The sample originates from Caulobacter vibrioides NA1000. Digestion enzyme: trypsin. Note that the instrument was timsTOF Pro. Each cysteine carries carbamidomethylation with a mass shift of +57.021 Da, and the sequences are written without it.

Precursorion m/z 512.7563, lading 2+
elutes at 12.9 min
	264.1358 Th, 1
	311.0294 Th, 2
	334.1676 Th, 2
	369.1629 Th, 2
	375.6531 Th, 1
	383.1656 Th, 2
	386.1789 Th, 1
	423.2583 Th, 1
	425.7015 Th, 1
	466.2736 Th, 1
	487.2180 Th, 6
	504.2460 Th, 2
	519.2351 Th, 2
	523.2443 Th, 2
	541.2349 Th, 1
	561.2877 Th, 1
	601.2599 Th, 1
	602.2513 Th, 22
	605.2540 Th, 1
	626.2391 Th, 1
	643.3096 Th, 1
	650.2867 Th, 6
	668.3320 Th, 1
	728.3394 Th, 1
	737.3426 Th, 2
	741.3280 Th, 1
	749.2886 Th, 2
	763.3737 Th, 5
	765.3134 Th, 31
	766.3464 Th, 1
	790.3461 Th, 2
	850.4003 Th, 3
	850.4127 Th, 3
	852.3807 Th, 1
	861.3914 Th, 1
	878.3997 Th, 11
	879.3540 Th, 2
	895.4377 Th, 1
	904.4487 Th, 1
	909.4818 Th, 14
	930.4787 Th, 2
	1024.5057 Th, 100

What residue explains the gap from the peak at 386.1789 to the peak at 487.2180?
A residue mass of 101.0477, that of threonine (T), matches the observed gap of 101.0391.

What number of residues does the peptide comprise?
The peptide has 8 residues.

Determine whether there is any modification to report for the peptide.
None.

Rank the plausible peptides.
- DNRTDYIK 0.99

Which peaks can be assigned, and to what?
1024.5057  parent
765.3134  b6
602.2513  b5
909.4818  y7
878.3997  b7
487.2180  b4
850.4003  a7
383.1656  b6(2+)
504.2460  parent-NH3(2+)
386.1789  b3
423.2583  y3